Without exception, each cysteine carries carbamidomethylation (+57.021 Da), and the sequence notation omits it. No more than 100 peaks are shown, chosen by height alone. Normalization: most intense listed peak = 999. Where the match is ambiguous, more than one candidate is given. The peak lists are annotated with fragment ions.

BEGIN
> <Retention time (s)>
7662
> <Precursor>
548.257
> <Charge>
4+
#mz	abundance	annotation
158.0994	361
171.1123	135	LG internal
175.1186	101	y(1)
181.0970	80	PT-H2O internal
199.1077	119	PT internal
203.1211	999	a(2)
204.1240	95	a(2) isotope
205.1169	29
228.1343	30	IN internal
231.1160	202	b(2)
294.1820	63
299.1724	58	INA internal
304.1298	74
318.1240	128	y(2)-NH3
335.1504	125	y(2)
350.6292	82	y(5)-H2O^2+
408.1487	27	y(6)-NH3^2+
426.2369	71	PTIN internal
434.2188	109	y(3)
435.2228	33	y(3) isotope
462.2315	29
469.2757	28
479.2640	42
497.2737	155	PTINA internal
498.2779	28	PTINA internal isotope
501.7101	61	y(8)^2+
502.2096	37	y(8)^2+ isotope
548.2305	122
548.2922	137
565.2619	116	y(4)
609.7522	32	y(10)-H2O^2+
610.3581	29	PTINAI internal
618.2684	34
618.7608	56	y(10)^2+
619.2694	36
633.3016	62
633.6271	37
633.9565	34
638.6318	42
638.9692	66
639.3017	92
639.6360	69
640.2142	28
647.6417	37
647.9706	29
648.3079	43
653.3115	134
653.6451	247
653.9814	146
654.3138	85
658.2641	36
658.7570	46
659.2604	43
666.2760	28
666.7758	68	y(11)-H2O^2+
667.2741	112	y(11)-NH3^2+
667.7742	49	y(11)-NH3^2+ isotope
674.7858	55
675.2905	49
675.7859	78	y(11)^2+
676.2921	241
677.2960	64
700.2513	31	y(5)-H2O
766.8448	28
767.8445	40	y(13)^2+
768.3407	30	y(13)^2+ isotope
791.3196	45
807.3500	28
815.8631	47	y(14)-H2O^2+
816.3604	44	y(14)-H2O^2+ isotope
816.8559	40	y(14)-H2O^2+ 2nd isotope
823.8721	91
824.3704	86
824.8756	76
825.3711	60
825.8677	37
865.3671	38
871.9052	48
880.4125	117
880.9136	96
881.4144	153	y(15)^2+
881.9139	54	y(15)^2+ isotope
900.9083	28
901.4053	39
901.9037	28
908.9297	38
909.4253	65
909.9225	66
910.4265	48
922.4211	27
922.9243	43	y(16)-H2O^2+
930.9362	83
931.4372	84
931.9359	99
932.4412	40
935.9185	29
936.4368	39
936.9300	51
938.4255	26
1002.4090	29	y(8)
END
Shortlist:
1. MVPTINAINYALGNEMVCR with an aluminium ion in place of three protons (+23.958 Da) (unlocalised): strong, 90%
Protein: RPE-retinal G protein-coupled receptor (RGR, P47804); Protein's organism: Homo sapiens

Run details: Organism: Homo sapiens. Conditions of this sample: material: retinal pigment epithelium, organelle-enriched fraction; clinical group: no AMD (Minnesota Grading System stage 1). Digestion enzyme: trypsin. The instrument was Orbitrap Fusion Lumos.